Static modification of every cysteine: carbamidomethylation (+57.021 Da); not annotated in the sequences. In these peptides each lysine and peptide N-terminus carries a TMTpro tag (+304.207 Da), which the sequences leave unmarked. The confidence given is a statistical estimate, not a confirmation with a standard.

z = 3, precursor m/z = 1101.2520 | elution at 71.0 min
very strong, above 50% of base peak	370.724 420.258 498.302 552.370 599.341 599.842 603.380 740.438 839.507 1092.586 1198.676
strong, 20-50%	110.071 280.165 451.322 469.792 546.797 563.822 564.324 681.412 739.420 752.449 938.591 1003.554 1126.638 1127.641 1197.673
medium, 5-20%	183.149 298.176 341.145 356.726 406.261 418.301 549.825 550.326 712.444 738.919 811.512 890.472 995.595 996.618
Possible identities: {"LGQHVVGMAPLSVGSLDDEPGGEAETK": 0.99}
Modified residues: only the fixed ones
Formula: C130[13C]14H235N33[15N]4O48S
Matched intensity: 89%
Backbone bonds with an ion: 13 of 26
Protein match: Elongation factor Ts, mitochondrial (TSFM, P43897)
Position in protein: 256-282
Taxon: Homo sapiens
Observed mass: 3300.734 Da
Order taken from the database: G2-Q3, P10-E19, P20-E23
Assigned peaks: 110.071 is imm(H), 280.165 is internal PLS-H2O, 298.176 is internal PLS, 341.145 is internal EPGG, 370.724 is b4++, 418.301 is b1, 420.258 is b5++, 451.322 is y1, 469.792 is b6++, 498.302 is b7++, 546.797 is y8++, 552.370 is y2, 563.822 is b8++, 564.324 is b8++ 13C, 599.341 is b9++, 599.842 is b9++ 13C, 603.380 is b3, 681.412 is y3, 712.444 is a4, 738.919 is b12-H2O++, 739.420 is b12-NH3++, 740.438 is b4, 752.449 is y4, 811.512 is a5, 839.507 is b5, 995.595 is b7, 1092.586 is y8, 1126.638 is b8, 1127.641 is b8 13C, 1197.673 is b9, 1198.676 is b9 13C

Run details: Species sampled: Homo sapiens. The sample: material: cells. The protease here was trypsin. Which fragmentation method? HCD.